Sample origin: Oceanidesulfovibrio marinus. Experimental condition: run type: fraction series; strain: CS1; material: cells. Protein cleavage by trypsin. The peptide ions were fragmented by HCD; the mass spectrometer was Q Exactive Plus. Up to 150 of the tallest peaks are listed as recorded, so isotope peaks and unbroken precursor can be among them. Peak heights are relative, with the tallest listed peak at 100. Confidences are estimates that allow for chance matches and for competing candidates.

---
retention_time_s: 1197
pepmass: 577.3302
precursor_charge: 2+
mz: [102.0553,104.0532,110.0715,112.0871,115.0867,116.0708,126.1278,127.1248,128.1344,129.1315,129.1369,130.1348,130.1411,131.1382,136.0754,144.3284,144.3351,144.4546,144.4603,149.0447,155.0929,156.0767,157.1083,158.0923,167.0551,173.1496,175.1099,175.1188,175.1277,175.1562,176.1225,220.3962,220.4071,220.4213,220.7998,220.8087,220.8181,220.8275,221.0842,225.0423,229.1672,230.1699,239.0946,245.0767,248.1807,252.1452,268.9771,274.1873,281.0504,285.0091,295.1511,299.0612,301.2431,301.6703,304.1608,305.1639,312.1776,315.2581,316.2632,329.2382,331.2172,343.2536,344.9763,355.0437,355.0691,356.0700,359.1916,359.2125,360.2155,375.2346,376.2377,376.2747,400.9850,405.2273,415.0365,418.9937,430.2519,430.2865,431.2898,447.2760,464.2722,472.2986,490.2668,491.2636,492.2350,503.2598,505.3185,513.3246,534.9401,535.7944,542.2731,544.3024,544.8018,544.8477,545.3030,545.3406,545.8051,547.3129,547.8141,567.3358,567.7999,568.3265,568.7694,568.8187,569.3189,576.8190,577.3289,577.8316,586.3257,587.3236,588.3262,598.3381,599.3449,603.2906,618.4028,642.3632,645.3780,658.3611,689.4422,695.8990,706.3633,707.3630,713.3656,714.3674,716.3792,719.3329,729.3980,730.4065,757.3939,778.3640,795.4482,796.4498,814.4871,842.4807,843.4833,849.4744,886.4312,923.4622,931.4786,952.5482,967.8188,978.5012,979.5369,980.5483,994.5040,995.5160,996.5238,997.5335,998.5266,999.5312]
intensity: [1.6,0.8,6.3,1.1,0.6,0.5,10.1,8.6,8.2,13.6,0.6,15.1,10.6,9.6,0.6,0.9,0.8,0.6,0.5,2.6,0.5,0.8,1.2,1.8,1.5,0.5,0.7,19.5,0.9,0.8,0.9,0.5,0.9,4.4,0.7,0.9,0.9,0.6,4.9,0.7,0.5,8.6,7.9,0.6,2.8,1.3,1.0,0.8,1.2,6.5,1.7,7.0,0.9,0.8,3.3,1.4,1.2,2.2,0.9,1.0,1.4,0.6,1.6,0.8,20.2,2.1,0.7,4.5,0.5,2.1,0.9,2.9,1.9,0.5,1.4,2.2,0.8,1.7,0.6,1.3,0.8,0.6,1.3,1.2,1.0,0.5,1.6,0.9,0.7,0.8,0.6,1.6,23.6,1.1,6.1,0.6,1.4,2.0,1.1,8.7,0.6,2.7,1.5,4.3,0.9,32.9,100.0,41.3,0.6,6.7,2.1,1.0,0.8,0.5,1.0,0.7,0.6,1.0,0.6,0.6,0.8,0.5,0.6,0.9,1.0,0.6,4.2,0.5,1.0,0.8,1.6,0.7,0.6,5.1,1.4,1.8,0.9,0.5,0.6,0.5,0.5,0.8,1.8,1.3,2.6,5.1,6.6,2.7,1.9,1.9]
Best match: [TMT6plex]-ELDAALHR
Chance of being right: 99%
Alternative assignments: none in contention
Modifications: a TMT 6/10/11-plex tag on the N-terminus
Protein match: Glucose-6-phosphate 1-dehydrogenase (zwf, A0A6P1ZBF2)
Organism: Oceanidesulfovibrio marinus
Precursor neutral mass: 1152.646 Da
Interpreted peaks: precursor^2 at 577.33, precursor^2 M+1 at 577.83, y1 at 175.12, reporter ion at 130.13, reporter ion at 129.13, reporter ion at 130.14, reporter ion at 126.13, reporter ion at 131.14, y5 at 567.34, tag ion at 230.17, reporter ion at 127.12, reporter ion at 128.13, b3 at 587.32, Imm-H at 110.07, b6 at 842.48, b1 at 359.21, precursor-17^2 at 568.82, b5 at 729.40, precursor-18^2 at 568.33, b3 M+1 at 588.33, b7 at 979.54, y1-17 at 158.09, y2-17 at 295.15, Imm-E at 102.06, y7 at 795.45, b6 M+1 at 843.48, a1 at 331.22, b7 M+1 at 980.55, y2 at 312.18, y1-18 at 157.11, Imm-R-17 at 112.09, b4 at 658.36, y1 M+1 at 176.12, precursor-17^2 M+1 at 569.32, y7 M+1 at 796.45, a6 at 814.49, reporter ion at 129.14, b2 at 472.30, b5 M+1 at 730.41, b1 M+1 at 360.22